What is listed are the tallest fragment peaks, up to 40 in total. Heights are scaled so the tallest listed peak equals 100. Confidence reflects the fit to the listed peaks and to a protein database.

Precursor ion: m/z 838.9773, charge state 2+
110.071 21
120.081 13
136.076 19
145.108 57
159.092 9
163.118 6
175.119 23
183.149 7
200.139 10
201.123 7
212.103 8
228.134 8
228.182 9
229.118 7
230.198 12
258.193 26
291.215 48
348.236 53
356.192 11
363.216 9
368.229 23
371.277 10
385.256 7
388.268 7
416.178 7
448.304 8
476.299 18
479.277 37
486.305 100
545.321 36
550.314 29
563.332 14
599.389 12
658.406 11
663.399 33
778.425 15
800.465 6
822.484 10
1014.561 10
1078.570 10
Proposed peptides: {"(itraq4)-ILDISNVDLAMGK(itraq4)": "99%"}
Molecular formula: C68[13C]6H129N17[15N]2O22S | Precursor error: -1.3 ppm | Matched intensity: 63% | Bond coverage: 11 of 12 | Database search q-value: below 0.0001 | From protein: Mitochondrial import inner membrane translocase subunit TIM44 (Timm44, O35857) | Order taken from the database: S5-N6
Ions assigned:
mz,ion
145.108,whole tag
201.123,internal IS
229.118,internal LD
230.198,a1
258.193,b1
291.215,y1
348.236,y2
371.277,b2
416.178,internal SNVD
479.277,y3
486.305,b3
550.314,y4
599.389,b4
663.399,y5
778.425,y6
800.465,b6
1014.561,b8
1078.570,y9

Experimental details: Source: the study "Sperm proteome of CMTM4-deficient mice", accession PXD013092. This one is from Mus musculus. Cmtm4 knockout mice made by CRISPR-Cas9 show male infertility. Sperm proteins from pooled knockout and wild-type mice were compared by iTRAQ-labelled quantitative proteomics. Experimental condition: material: sperm; itraq mix: Cmtm4 knockout and wild type. Digest: trypsin. The spectra were recorded on Q Exactive.